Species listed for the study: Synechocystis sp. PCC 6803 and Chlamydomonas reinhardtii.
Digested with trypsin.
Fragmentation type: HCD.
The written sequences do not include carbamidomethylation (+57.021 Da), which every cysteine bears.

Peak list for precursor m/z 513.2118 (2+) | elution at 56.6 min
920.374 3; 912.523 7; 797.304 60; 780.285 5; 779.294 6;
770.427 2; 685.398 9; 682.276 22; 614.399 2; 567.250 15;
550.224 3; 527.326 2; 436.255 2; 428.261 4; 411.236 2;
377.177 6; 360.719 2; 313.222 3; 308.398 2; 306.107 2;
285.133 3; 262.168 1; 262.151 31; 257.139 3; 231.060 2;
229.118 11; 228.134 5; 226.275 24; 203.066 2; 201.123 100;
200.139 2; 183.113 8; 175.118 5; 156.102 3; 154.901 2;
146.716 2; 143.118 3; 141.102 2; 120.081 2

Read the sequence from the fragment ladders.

With m/z 513.2118 and charge 2+, the precursor has a neutral mass of 1024.409 Da.

Series: y; read from: C-terminus; start: water plus a proton (19.018):
y1 175.118: +156.100 = R
y2 262.151: +87.033 = S
y3 377.177: +115.026 = D
y4 567.250: +190.073 = W(+3.99)
y5 682.276: +115.026 = D
y6 797.304: +115.028 = D
The last y ion falls 228.11 short of MH+, which corresponds to a gap consistent with D + L/I, or E + V, or M + P

Result: [gap 228.11]DDW(+3.99)DSR, incomplete where a mass is shown.

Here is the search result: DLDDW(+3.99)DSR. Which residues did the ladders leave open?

- DL: calculated 228.111, observed 228.11
The whole peptide comes to 1024.410 Da, against 1024.409 measured.

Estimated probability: 0.90
Peak identities: 175.118 (y1), 262.151 (y2), 377.177 (y3), 567.250 (y4), 682.276 (y5), 797.304 (y6), 229.118 (b2), 550.224 (y4-NH3), 779.294 (y6-H2O), 201.123 (a2), 203.066 (internal-DS), 231.060 (internal-DD), 306.107 (internal-DW(+3.99))